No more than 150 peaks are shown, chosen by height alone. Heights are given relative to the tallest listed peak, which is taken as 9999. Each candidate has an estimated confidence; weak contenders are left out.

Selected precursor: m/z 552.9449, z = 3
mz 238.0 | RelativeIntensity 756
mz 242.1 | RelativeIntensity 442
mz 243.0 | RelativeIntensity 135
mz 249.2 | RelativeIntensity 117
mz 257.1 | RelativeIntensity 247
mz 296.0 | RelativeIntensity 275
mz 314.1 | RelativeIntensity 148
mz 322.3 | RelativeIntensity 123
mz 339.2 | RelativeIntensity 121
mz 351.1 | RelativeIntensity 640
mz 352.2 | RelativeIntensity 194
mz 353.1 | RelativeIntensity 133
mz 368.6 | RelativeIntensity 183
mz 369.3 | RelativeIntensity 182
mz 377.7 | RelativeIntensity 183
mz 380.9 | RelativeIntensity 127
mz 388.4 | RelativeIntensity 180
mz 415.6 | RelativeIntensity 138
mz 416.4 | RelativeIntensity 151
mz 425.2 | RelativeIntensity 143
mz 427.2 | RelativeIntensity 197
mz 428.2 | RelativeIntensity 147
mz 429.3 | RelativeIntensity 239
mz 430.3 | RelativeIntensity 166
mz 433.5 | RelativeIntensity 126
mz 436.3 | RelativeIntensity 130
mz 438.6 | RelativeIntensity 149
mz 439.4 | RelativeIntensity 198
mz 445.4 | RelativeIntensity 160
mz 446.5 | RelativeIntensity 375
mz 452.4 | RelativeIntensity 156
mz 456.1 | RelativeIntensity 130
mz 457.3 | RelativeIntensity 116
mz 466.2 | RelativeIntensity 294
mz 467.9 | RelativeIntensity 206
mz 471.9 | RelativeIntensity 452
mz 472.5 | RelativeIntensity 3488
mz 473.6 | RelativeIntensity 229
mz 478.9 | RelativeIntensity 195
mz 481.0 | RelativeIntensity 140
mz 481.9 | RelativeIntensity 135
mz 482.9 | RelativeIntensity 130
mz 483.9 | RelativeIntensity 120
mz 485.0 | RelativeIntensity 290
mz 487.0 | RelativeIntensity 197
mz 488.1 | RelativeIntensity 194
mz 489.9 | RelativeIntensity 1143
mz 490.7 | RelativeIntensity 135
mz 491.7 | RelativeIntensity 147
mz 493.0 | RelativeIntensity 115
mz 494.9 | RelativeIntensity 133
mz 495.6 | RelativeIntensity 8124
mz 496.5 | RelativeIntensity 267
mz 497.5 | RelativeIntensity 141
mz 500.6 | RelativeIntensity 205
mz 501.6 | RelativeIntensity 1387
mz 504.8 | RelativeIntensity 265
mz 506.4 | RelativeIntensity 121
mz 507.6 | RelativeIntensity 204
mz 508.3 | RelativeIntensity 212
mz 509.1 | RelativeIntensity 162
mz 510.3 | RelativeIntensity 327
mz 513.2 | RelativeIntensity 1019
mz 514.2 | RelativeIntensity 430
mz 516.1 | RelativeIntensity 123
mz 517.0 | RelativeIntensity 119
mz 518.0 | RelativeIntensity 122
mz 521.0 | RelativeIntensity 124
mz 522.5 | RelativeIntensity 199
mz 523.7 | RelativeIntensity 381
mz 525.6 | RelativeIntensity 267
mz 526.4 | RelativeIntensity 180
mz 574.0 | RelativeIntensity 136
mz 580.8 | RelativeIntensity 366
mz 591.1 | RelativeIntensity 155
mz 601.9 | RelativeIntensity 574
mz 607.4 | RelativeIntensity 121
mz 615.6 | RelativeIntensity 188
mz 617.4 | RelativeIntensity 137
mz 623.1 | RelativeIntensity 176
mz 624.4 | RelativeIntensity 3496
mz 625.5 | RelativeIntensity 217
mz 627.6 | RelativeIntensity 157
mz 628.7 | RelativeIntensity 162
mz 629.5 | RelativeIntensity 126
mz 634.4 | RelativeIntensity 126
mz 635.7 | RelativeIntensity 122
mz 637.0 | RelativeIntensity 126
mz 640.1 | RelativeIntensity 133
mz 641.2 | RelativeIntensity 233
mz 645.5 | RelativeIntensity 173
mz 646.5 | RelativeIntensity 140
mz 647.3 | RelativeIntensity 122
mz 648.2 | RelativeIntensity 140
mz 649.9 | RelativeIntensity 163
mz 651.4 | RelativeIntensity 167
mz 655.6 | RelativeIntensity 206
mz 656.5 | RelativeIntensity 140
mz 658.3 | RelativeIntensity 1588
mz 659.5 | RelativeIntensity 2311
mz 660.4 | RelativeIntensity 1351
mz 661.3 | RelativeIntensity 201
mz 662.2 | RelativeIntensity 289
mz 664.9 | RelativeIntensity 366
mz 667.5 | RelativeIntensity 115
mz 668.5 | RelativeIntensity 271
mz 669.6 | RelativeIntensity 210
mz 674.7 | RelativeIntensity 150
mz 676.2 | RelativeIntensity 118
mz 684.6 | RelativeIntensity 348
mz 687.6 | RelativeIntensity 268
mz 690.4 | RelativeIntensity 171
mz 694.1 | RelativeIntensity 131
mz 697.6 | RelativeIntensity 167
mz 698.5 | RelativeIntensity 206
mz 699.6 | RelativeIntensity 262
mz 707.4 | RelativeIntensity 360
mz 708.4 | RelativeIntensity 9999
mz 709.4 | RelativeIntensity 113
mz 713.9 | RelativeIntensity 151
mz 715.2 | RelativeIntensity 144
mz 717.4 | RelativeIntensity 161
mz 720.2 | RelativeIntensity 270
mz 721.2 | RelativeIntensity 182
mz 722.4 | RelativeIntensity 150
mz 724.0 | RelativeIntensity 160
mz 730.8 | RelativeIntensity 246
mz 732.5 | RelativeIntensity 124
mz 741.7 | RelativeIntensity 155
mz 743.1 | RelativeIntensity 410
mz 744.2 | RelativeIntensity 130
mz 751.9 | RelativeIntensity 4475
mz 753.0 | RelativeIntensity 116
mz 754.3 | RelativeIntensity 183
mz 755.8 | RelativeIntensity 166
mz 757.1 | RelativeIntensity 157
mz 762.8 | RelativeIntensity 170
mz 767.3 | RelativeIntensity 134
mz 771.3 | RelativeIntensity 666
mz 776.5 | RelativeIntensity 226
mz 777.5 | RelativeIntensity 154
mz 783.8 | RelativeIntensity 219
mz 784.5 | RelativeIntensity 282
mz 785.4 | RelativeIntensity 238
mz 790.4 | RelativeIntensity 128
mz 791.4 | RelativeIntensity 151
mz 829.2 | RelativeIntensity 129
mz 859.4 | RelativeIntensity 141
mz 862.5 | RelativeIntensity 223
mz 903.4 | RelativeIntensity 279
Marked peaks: 242.1 b3, 472.5 y12+++, 501.6 y13+++, 513.2 y4, 514.2 y4 M+1, 624.4 y10++, 659.5 y11++, 708.4 y12++, 751.9 y13++, 903.4 b9
Match: GPSPASC[Carbamidomethyl]MDQLPIKR
Estimated probability: 0.99
Other possibilities: none close
Precursor error: +0.3 ppm; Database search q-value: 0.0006; Species: Mus musculus

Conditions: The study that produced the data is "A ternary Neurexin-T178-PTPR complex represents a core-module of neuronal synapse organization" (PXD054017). The study covers Mus musculus and Rattus norvegicus. Multi-epitope affinity purifications with many antibodies against synaptic proteins, using solubilized mouse brain membranes, were analysed by label-free MS to map trans-synaptic protein networks; IgG and target-knockout APs serve as negative controls. Knockdown of the tetraspanin T178B in cultured neurons tested its role in the Neurexin-T178-PTPR core module. Sample conditions: material: brain membrane fraction; treatment: affinity purification with anti-NRX1-3; method: Orbitrap Elite, CID top10. Proteolytic enzyme: trypsin. The fragment scans are low resolution (about ±0.5 m/z).